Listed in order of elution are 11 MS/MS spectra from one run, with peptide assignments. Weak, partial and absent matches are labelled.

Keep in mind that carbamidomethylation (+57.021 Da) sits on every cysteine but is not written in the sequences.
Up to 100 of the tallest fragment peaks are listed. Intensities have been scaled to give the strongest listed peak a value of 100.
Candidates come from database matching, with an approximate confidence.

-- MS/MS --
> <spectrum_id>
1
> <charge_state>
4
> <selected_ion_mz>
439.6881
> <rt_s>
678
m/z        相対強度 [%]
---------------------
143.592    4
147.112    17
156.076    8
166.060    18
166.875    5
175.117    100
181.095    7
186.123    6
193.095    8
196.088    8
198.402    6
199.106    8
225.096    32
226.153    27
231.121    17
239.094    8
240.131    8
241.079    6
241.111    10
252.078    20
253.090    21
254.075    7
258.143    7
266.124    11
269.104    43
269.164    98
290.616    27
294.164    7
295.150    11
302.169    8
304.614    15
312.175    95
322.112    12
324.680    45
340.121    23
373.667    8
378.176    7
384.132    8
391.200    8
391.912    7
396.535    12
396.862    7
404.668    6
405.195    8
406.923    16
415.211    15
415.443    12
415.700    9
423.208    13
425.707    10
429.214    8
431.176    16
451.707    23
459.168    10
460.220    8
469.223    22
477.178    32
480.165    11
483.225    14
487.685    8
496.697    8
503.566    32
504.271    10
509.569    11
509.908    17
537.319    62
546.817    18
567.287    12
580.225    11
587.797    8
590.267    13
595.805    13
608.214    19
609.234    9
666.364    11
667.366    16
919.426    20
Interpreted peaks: 175.117 [y1] | 312.175 [y2] | 537.319 [y4] | 269.164 [y4++] | 666.364 [y5] | 391.200 [y6++] | 406.923 [y13++++] | 269.104 [b2] | 384.132 [b3] | 608.214 [b5] | 304.614 [b5++] | 241.111 [b6+++] | 404.668 [b7++] | 294.164 [y2-H2O] | 295.150 [y2-NH3] | 324.680 [y5-H2O++] | 425.707 [y7-H3PO4++] | 469.223 [y8-H3PO4++] | 496.697 [b9-H3PO4++] | 580.225 [a5] | 225.096 [internal-SH] | 226.153 [internal-PK] | 253.090 [internal-HD] | 322.112 [internal-HDS-H2O] | 340.121 [internal-HDS] | 477.178 [internal-HDSH]
Top hit: MHDSHLSS(ph)DEPKHR, probability 95%
Modified residues: phosphorylation on S8 | Chemical formula: C68H107N24O27PS | Precursor error: +2.1 ppm | Cleavages seen: 11 of 13

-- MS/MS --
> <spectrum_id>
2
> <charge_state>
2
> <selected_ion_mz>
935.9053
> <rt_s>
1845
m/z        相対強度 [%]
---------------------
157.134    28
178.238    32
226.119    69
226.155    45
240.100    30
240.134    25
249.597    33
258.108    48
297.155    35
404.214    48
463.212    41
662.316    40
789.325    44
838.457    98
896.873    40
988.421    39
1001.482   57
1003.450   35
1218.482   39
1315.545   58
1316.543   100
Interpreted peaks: 463.212 [y3] | 789.325 [y5] | 988.421 [y7] | 1218.482 [y9] | 1315.545 [y10] | 157.134 [a2]
Top hit: ALEQNPDDAQYYCQR, probability 85%
Modified residues: only the fixed ones | Chemical formula: C78H115N23O29S | Precursor error: +0.5 ppm | Cleavages seen: 5 of 14

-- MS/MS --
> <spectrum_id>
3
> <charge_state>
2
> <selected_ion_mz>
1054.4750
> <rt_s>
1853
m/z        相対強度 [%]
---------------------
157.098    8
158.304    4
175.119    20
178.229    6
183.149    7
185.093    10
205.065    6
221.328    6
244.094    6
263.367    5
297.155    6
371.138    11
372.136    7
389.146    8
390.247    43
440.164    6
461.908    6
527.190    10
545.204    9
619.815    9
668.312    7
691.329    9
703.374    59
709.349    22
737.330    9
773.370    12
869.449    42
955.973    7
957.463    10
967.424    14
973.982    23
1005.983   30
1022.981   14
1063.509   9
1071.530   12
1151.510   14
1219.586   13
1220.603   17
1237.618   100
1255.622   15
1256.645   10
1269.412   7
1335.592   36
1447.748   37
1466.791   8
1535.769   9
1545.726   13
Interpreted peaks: 175.119 [y1] | 390.247 [y3] | 703.374 [y6] | 967.424 [y8] | 1151.510 [y10] | 1335.592 [y12] | 1545.726 [y14] | 773.370 [y14++] | 205.065 [b2] | 389.146 [b4] | 869.449 [y8-H3PO4] | 1237.618 [y12-H3PO4] | 1447.748 [y14-H3PO4] | 371.138 [b4-H2O] | 545.204 [b6-H2O] | 709.349 [b8-CH4SO] | 157.098 [internal-PS-CO] | 185.093 [internal-PS]
Top hit: M(ox)GPSSSPIPSPSPS(ph)PTDSKR, probability 90%
Modified residues: oxidation on M1 and phosphorylation on S14 | Chemical formula: C84H139N24O35PS | Precursor error: +2.9 ppm | Cleavages seen: 9 of 19

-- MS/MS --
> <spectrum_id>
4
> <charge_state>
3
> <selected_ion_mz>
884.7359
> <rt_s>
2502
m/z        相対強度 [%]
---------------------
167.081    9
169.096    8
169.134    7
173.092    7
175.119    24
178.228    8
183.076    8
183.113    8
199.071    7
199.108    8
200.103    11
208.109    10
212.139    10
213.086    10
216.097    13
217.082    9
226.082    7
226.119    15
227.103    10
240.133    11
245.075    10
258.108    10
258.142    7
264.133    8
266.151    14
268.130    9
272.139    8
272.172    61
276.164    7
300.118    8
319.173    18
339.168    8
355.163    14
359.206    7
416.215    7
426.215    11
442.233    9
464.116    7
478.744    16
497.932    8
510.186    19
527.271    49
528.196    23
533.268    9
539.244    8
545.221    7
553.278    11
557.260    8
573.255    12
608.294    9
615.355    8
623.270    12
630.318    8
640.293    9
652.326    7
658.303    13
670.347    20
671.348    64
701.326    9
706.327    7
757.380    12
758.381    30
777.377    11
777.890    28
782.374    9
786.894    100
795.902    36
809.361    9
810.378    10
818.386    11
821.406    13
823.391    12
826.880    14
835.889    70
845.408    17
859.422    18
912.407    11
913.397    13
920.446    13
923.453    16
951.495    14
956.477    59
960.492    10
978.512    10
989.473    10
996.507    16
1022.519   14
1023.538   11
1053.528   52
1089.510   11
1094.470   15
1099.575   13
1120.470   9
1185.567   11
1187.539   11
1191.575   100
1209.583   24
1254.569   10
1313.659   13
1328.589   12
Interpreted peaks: 175.119 [y1] | 272.172 [y2] | 359.206 [y3] | 671.348 [y6] | 758.381 [y7] | 859.422 [y8] | 956.477 [y9] | 478.744 [y9++] | 1053.528 [y10] | 527.271 [y10++] | 200.103 [b2] | 545.221 [b5] | 658.303 [b6] | 1209.583 [y12-H3PO4] | 809.361 [y15-H2O++] | 183.076 [b2-NH3] | 528.196 [b5-NH3] | 640.293 [b6-H2O] | 912.407 [b9-H2O] | 913.397 [b9-NH3] | 1328.589 [b13-NH3] | 416.215 [internal-TISN]
Top hit: QAEDTISNASSQLSS(ph)PPTSPQSSPR, probability 65% or QAEDTISNASSQLS(ph)SPPTSPQSSPR, probability 30%
The peaks do not settle the modification site.

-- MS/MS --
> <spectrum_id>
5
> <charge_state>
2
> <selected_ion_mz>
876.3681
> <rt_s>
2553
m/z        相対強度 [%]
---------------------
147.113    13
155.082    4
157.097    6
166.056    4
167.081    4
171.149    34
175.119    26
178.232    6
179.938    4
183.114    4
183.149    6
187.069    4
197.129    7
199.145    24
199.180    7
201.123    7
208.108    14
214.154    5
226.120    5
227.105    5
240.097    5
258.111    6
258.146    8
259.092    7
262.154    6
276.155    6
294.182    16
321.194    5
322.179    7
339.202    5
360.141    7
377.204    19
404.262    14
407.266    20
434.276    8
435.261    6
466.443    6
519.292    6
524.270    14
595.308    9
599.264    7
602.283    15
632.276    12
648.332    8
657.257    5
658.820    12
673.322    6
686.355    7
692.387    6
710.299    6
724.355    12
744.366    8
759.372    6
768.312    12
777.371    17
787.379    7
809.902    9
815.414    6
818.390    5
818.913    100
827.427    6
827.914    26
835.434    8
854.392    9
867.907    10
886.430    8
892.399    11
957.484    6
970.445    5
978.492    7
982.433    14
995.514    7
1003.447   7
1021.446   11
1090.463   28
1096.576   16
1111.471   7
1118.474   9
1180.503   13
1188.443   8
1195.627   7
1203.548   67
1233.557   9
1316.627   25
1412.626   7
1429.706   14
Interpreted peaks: 147.113 [y1] | 276.155 [y2] | 377.204 [y3] | 524.270 [y4] | 595.308 [y5] | 724.355 [y6] | 982.433 [y8] | 1111.471 [y9] | 199.145 [b2] | 258.146 [y2-H2O] | 1180.503 [y10-H3PO4] | 171.149 [a2]
Top hit: VVSSTS(ph)EEEEAFTEK, probability 65% or VVSS(ph)TSEEEEAFTEK, probability 15% or VVSST(ph)SEEEEAFTEK, probability 10% or VVS(ph)STSEEEEAFTEK, probability 5%
The peaks do not settle the modification site.

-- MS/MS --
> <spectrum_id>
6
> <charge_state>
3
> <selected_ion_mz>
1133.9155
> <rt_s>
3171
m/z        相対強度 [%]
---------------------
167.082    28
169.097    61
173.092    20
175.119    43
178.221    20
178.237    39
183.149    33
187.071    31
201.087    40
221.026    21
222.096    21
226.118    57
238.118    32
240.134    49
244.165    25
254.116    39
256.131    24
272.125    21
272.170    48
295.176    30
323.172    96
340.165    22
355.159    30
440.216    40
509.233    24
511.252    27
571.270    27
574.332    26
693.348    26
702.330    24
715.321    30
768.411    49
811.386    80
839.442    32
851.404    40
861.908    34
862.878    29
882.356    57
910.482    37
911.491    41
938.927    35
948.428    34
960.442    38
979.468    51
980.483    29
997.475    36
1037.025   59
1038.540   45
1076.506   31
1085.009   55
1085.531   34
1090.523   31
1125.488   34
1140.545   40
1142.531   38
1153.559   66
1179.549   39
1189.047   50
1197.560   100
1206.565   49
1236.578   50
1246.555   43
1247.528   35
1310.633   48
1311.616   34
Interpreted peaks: nothing assigned
Top hit: no confident match

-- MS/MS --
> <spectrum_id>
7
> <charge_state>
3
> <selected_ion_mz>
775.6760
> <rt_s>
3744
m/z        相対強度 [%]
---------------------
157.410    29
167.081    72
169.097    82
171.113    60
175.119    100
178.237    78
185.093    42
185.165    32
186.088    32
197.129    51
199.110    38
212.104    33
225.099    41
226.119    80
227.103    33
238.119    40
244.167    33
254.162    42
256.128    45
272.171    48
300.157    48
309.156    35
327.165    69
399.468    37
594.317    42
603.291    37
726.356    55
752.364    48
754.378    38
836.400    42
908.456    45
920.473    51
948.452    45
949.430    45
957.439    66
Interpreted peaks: nothing assigned
Top hit: no confident match

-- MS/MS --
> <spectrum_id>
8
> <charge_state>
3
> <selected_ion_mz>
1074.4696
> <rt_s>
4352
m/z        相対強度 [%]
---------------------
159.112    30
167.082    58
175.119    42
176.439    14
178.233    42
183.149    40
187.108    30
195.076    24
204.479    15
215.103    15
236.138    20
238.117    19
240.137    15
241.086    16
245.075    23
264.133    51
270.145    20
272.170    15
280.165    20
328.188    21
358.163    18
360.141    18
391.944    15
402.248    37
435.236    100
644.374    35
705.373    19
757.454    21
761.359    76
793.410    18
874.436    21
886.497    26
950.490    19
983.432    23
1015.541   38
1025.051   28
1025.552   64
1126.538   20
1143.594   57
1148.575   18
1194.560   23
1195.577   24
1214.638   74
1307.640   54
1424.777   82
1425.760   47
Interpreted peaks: 175.119 [y1] | 402.248 [y3] | 644.374 [y5] | 757.454 [y6] | 886.497 [y7] | 1015.541 [y8] | 1143.594 [y9] | 1214.638 [y10] | 1424.777 [y12] | 187.108 [b2] | 435.236 [y7-NH3++] | 159.112 [a2]
Top hit: SVVNS(ph)PHHS(ph)TQSDTCPLAQEEILEINR, probability 25% or SVVNS(ph)PHHSTQS(ph)DTCPLAQEEILEINR, probability 20% or SVVNS(ph)PHHST(ph)QSDTCPLAQEEILEINR, probability 10% or SVVNS(ph)PHHSTQSDT(ph)CPLAQEEILEINR, probability 10%
The peaks do not settle the modification site.

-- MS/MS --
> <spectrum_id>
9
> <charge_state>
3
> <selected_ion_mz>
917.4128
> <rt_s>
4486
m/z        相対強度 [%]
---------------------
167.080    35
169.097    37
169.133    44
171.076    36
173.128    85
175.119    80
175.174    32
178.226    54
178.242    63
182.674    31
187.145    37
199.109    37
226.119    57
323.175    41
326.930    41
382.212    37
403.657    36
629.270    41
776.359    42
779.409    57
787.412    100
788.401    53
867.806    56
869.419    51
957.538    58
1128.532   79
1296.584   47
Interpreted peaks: nothing assigned
Top hit: no peptide assigned

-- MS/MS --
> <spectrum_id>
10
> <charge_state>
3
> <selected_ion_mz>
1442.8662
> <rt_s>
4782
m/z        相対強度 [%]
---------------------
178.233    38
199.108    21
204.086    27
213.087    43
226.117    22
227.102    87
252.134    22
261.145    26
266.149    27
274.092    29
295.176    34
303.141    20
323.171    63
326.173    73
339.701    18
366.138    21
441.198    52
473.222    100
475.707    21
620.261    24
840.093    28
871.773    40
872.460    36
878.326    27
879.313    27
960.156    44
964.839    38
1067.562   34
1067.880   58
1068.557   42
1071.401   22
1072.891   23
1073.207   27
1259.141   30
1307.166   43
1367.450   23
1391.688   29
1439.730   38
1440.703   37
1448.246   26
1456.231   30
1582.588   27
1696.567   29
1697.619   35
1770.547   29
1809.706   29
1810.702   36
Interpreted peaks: 261.145 [y2] | 473.222 [y4] | 620.261 [y5] | 878.326 [b7] | 1367.450 [b12] | 1696.567 [b15] | 1809.706 [b16] | 1810.702 [b16 M+1]
Top hit: FSEMMDHMGGDEDVDLPEVDGADDDSQDS(ph)DDEKM(ox)PDLE, probability 45% or FSEMMDHMGGDEDVDLPEVDGADDDS(ph)QDSDDEKM(ox)PDLE, probability 15%
The peaks do not settle the modification site.

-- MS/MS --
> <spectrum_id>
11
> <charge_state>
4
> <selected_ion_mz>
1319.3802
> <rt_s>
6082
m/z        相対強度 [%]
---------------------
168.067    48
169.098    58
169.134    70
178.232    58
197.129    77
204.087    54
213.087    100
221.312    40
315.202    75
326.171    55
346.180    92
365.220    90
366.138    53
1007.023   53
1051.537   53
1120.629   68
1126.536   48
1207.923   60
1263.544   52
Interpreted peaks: nothing assigned
Top hit: no peptide assigned

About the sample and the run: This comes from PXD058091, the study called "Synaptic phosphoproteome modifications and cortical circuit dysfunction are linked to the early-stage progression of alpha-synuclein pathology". The sample was prepared from Mus musculus. Experimental condition: strain: C57; material: sensorimotor cortex homogenate; treatment: monomeric alpha-synuclein (control); time: 3 months post-injection; extract: phosphopeptide enrichment (PolyMAC). Peptides were generated by digestion with trypsin. Instrument: Orbitrap Fusion Lumos (fragmentation by HCD).